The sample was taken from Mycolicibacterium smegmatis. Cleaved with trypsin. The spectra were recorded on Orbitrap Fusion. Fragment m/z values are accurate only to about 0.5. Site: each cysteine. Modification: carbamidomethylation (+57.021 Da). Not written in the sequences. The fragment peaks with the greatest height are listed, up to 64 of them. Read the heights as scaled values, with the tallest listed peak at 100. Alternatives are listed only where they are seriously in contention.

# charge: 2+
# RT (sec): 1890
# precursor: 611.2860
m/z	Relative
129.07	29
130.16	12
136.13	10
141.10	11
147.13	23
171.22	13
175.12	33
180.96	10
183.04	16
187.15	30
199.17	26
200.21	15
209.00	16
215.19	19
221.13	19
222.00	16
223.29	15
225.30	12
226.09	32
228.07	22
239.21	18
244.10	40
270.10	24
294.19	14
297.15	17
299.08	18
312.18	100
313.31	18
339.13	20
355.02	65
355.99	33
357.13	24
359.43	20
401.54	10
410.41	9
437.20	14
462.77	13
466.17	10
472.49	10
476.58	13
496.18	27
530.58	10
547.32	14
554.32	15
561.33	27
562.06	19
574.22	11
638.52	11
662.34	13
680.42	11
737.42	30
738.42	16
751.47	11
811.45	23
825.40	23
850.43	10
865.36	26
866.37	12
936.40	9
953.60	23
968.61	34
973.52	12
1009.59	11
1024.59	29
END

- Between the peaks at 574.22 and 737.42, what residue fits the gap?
  Taking the difference yields 163.20, in agreement with tyrosine (Y), residue mass 163.06.

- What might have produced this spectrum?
  ENIQYFDHR
Reliability: 99%

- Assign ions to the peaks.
  immonium Y = 136.13, y1 = 175.12, b2-H2O = 226.09, b2 = 244.10, y2-H2O = 294.19, y2 = 312.18, b3-H2O = 339.13, b3 = 357.13, y4 = 574.22, y5 = 737.42, y5 isotope = 738.42, y6 = 865.36, y6 isotope = 866.37

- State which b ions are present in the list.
  b2 and b3.

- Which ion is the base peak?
  m/z 312.18, ion y2, the last 2 residues (HR), charge 1+.

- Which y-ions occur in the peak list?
  y1, y2, y4, y5 and y6.

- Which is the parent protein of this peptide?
  Acyl-CoA dehydrogenase (MSMEI_2025, I7G5M9), residues 30 to 38.